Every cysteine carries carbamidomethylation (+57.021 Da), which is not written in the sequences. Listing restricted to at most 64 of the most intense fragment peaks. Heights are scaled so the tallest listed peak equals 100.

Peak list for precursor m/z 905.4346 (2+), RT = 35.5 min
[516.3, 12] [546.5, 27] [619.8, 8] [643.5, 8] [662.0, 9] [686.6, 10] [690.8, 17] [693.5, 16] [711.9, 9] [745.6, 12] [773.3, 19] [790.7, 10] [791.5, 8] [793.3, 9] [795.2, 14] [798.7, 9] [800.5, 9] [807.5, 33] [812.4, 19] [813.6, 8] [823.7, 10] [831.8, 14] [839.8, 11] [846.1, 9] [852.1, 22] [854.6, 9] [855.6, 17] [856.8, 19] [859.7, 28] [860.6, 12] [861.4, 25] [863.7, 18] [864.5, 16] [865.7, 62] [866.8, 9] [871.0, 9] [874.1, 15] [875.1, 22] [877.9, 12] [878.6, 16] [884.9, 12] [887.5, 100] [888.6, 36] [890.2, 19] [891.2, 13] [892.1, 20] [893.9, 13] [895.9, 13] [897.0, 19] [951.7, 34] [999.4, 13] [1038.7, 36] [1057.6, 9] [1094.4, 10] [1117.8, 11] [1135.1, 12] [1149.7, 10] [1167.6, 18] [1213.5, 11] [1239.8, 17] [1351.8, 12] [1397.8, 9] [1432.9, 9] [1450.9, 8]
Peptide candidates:
- LDTELAESGSNFSVGQR: 99%
Modified residues: none
Chemical formula: C75H120N22O30
Theoretical neutral mass: 1808.8541 Da
Mass error: +0.3 ppm
Precursor neutral mass: 1808.855 Da
Peak identities:
[516.3, 12] [n/a] [546.5, 27] [y5] [619.8, 8] [n/a] [643.5, 8] [b6] [662.0, 9] [n/a] [686.6, 10] [n/a] [690.8, 17] [n/a] [693.5, 16] [y6] [711.9, 9] [n/a] [745.6, 12] [n/a] [773.3, 19] [n/a] [790.7, 10] [n/a] [791.5, 8] [n/a] [793.3, 9] [n/a] [795.2, 14] [n/a] [798.7, 9] [n/a] [800.5, 9] [n/a] [807.5, 33] [y7] [812.4, 19] [n/a] [813.6, 8] [n/a] [823.7, 10] [n/a] [831.8, 14] [n/a] [839.8, 11] [n/a] [846.1, 9] [n/a] [852.1, 22] [n/a] [854.6, 9] [n/a] [855.6, 17] [n/a] [856.8, 19] [n/a] [859.7, 28] [b8] [860.6, 12] [b8 iso1] [861.4, 25] [n/a] [863.7, 18] [n/a] [864.5, 16] [n/a] [865.7, 62] [n/a] [866.8, 9] [n/a] [871.0, 9] [n/a] [874.1, 15] [n/a] [875.1, 22] [n/a] [877.9, 12] [n/a] [878.6, 16] [n/a] [884.9, 12] [n/a] [887.5, 100] [n/a] [888.6, 36] [n/a] [890.2, 19] [n/a] [891.2, 13] [n/a] [892.1, 20] [n/a] [893.9, 13] [n/a] [895.9, 13] [n/a] [897.0, 19] [n/a] [951.7, 34] [y9] [999.4, 13] [n/a] [1038.7, 36] [y10] [1057.6, 9] [n/a] [1094.4, 10] [n/a] [1117.8, 11] [b11] [1135.1, 12] [n/a] [1149.7, 10] [y11-H2O] [1167.6, 18] [y11] [1213.5, 11] [n/a] [1239.8, 17] [n/a] [1351.8, 12] [y13] [1397.8, 9] [n/a] [1432.9, 9] [b14-H2O] [1450.9, 8] [b14]

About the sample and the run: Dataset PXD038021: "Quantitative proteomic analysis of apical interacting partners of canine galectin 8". The sample under study is from Canis lupus familiaris. The peptides come from proteins digested with trypsin. Setup: LTQ Orbitrap Elite, CID. Fragment tolerance: 0.5 m/z.